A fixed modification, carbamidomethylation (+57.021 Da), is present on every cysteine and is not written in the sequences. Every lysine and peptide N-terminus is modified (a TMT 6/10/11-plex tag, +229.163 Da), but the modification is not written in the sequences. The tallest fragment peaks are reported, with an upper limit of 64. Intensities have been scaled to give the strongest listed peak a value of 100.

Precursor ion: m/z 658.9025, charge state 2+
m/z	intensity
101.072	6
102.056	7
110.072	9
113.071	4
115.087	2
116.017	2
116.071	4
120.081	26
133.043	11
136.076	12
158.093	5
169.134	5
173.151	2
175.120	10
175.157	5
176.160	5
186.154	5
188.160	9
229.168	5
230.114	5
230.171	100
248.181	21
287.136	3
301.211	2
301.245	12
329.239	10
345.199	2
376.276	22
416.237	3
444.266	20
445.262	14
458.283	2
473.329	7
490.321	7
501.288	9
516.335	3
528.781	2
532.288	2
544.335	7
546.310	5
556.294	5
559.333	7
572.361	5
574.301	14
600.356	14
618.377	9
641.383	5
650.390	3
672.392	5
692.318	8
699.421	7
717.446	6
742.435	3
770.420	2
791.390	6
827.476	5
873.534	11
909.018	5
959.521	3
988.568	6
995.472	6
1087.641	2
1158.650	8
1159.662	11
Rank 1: VDGVVQNK
Confidence: high, 99%
Alternatives: none in contention
Calculated monoisotopic mass: 1315.7865 Da | Mass error: +3.0 ppm | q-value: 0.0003 | Precursor neutral mass: 1315.790 Da
Interpreted peaks:
101.072	6	imm. Q
102.056	7	none
110.072	9	none
113.071	4	none
115.087	2	none
116.017	2	none
116.071	4	none
120.081	26	none
133.043	11	none
136.076	12	none
158.093	5	none
169.134	5	none
173.151	2	none
175.120	10	none
175.157	5	none
176.160	5	none
186.154	5	none
188.160	9	none
229.168	5	none
230.114	5	none
230.171	100	tag ion
248.181	21	none
287.136	3	none
301.211	2	none
301.245	12	a1
329.239	10	b1
345.199	2	none
376.276	22	y1
416.237	3	none
444.266	20	b2
445.262	14	none
458.283	2	none
473.329	7	none
490.321	7	y2
501.288	9	b3
516.335	3	none
528.781	2	none
532.288	2	none
544.335	7	none
546.310	5	none
556.294	5	none
559.333	7	none
572.361	5	a4
574.301	14	none
600.356	14	b4
618.377	9	y3
641.383	5	none
650.390	3	precursor-17^2
672.392	5	none
692.318	8	none
699.421	7	b5
717.446	6	y4
742.435	3	none
770.420	2	none
791.390	6	none
827.476	5	b6
873.534	11	y6
909.018	5	none
959.521	3	none
988.568	6	y7
995.472	6	none
1087.641	2	none
1158.650	8	none
1159.662	11	none

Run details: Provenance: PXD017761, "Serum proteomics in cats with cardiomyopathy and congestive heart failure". The specimen is from Felis catus. Enzyme used for proteolysis: trypsin. Spectrometer: Q Exactive.